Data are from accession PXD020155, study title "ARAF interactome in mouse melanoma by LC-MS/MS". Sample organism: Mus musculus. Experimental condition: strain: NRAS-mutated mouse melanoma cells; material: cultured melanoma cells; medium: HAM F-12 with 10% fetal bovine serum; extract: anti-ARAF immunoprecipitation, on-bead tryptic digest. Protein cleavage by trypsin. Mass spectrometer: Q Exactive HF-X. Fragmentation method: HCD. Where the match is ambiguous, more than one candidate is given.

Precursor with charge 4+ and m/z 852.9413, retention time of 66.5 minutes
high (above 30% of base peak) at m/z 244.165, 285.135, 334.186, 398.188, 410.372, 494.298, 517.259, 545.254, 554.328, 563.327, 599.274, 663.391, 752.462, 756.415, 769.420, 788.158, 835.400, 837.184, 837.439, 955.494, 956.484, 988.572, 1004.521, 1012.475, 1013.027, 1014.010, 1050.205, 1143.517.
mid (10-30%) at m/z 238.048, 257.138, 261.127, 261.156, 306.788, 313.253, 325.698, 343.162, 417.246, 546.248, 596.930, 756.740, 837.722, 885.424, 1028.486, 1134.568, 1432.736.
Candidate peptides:
1. IM[Oxidation]HFPTWVDLKGEDSVPDTVHHVVVPVNPK	90%
Modifications: oxidation on M2; Formula: C156H238N40O44S; Calculated monoisotopic mass: 3407.7336 Da; Error: +0.7 ppm; Cleavages seen: 13 of 29; Protein match: ATP-dependent RNA helicase DDX1 (Ddx1, Q91VR5); Taxon: Mus musculus; Measured neutral mass: 3407.736 Da
Annotated peaks:
| m/z | ion |
|---|---|
| 244.165 | y2 |
| 554.328 | y5 |
| 752.462 | y7 |
| 988.572 | y9 |
| 563.327 | y10++ |
| 663.391 | y12++ |
| 769.420 | y14++ |
| 1013.027 | y19++ |
| 1432.736 | y26++ |
| 955.494 | y26+++ |
| 1004.521 | y27+++ |
| 1050.205 | y28+++ |
| 261.127 | b2 |
| 398.188 | b3 |
| 545.254 | b4 |
| 1028.486 | b8 |
| 1143.517 | b9 |
| 334.186 | b3-CH4SO |
| 517.259 | a4 |
| 257.138 | int HF-CO |
| 285.135 | int HF |